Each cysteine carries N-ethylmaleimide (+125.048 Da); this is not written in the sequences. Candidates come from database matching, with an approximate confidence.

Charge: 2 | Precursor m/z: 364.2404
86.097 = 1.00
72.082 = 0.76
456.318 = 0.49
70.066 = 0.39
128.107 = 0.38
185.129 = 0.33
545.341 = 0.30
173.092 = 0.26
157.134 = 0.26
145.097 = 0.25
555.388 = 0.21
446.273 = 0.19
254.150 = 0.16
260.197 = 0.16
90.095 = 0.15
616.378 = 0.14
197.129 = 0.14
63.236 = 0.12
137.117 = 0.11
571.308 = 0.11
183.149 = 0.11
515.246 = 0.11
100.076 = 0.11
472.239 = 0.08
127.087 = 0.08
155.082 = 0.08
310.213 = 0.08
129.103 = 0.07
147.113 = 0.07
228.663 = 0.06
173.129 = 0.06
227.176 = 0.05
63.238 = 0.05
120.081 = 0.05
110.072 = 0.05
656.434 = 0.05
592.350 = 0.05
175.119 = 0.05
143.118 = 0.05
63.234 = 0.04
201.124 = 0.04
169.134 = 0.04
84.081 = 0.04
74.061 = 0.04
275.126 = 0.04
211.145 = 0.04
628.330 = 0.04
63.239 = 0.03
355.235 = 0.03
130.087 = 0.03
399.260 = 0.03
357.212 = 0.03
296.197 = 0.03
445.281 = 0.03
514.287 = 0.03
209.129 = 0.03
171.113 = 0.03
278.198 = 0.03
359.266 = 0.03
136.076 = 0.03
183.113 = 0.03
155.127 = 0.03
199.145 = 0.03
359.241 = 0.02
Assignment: ATVPVIK
Posterior probability: 0.99
Other candidates: none close
PTMs: none; Elemental formula: C34H62N8O9; Matched intensity: 58%; Bond coverage: 6 of 6; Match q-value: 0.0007; Source protein: Terminal uridylyltransferase Tailor (Tailor, Q9VI58); Protein positions: 446-452; Neutral mass: 726.466 Da; Stretches of unproven order: none
Fragment annotation:
86.097,immonium L/I
72.082,immonium V
456.318,y(4)
70.066,immonium P
173.092,b(2)
145.097,a(2)
555.388,y(5)
254.150,b(3)-18
260.197,y(2)
197.129,int(VP)
155.082,b(2)-18
310.213,int(PVI)
129.103,y(1)-18
147.113,y(1)
228.663,y(4)^2
173.129,int(TV-28)
656.434,y(6)
201.124,int(TV)
169.134,int(VP-28)
84.081,immonium K-17
74.061,immonium T
355.235,prec-18^2
130.087,y(1)-17
296.197,int(VPV)
278.198,y(5)^2
359.266,y(3)
183.113,int(TV-18)

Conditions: The sample was obtained from Drosophila melanogaster. The proteins underwent trypsin digestion. These are HCD spectra acquired on Q Exactive Plus.